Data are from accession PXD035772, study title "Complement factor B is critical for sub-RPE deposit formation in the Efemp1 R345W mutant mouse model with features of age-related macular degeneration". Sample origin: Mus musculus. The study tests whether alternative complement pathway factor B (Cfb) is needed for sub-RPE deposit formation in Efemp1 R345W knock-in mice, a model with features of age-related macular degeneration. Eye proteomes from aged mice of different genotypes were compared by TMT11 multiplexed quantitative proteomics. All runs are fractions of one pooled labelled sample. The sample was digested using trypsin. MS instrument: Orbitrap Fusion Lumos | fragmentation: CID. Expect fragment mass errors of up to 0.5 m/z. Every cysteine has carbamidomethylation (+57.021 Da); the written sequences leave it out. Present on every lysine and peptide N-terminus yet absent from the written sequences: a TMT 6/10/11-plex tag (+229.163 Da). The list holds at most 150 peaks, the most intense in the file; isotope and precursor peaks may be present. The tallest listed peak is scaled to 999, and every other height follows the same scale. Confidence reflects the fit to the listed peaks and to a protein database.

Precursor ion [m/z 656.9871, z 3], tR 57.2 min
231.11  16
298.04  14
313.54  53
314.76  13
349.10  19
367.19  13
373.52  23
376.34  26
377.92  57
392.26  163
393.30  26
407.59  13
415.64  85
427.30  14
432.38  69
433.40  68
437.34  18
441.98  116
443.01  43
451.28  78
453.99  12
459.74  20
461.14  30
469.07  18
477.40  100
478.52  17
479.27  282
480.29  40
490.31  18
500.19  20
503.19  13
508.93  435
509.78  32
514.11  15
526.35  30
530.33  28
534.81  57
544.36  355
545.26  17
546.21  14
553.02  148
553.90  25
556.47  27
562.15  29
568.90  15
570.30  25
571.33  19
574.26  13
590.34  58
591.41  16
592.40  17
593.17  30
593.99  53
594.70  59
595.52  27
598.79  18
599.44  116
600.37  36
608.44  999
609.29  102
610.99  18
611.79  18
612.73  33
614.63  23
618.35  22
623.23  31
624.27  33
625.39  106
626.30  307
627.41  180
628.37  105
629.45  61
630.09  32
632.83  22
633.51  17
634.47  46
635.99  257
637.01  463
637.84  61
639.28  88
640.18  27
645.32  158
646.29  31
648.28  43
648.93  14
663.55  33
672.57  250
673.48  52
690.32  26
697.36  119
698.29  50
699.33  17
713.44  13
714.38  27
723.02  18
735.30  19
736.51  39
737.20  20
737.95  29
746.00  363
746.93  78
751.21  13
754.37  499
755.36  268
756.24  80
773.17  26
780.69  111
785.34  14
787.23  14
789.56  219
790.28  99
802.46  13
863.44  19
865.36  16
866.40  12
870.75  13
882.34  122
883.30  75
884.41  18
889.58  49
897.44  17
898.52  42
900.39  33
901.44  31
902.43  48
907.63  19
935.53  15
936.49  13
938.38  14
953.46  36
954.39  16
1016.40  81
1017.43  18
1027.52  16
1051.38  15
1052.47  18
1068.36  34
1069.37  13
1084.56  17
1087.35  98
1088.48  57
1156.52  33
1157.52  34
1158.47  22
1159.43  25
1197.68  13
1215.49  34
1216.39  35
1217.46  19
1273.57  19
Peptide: HSGDFGADAQGAM[+31.9898]SK (fairly confident, 85%)
Modifications: dioxidation on M13; Elemental formula: C76[13C]8H131N21[15N]2O29S; Theoretical neutral mass: 1967.9413 Da; Bond coverage: 7 of 14; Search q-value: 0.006; From protein: Myoglobin (Mb, P04247); Species: Mus musculus; Residues whose order the peaks leave open: H1-G6, A12-S14
Peak identities:
376.34 → y1
415.64 → b6(2+)
451.28 → b7(2+)
477.40 → y7(2+)
508.93 → b8(2+)
534.81 → y8(2+)
544.36 → b9(2+)
570.30 → y9(2+)
608.44 → b10(2+)
626.30 → y3 or b4
637.01 → b11(2+)
672.57 → y11(2+) or b12(2+)
697.36 → y4
698.29 → y4 iso1
754.37 → y5
882.34 → y6
883.30 → y6 iso1
953.46 → y7
954.39 → y7 iso1
1016.40 → b8
1017.43 → b8 iso1
1087.35 → b9
1088.48 → b9 iso1
1215.49 → b10